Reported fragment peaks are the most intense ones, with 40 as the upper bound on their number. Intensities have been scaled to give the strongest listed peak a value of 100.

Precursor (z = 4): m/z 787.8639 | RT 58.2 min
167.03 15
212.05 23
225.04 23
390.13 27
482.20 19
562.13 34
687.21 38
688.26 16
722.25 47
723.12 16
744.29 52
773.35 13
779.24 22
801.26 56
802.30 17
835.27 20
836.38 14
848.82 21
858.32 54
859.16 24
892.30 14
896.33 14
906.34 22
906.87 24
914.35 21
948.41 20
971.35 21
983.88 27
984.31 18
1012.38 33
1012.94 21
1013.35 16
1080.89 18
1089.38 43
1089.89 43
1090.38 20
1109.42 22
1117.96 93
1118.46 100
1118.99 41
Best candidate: HSTVFDNLPNPDDRKDYE(+57.02)LLC(+57.02)GDNTR (15%); alternatively HSTVFDNLPNPDDRKD(+57.02)YELLC(+57.02)GDNTR (10%); alternatively HSTVFDNLPNPDDRK(+57.02)DYELLC(+57.02)GDNTR (10%); alternatively none of these (65%)
Observed mass: 3147.426 Da
Peak identities, assuming the first: y18(2+) (1118.46), b7 (801.26), y6 (722.25), b6 (687.21), y5 (562.13), y16(2+) (1012.38), y3 (390.13), y14(2+) (906.87), b2 (225.04), y18-NH3(2+) or y18-H2O(2+) (1109.42), b8 (914.35), y13(2+) (848.82), y8 (948.41), y7 (835.27), b7 iso1 (802.30), y6 iso1 (723.12), b6 iso1 (688.26), b8-H2O (896.33)

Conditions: Proteins were cut into peptides with trypsin. Method used for fragmentation: HCD. Fragment masses are of low resolution, good to about 0.5 m/z.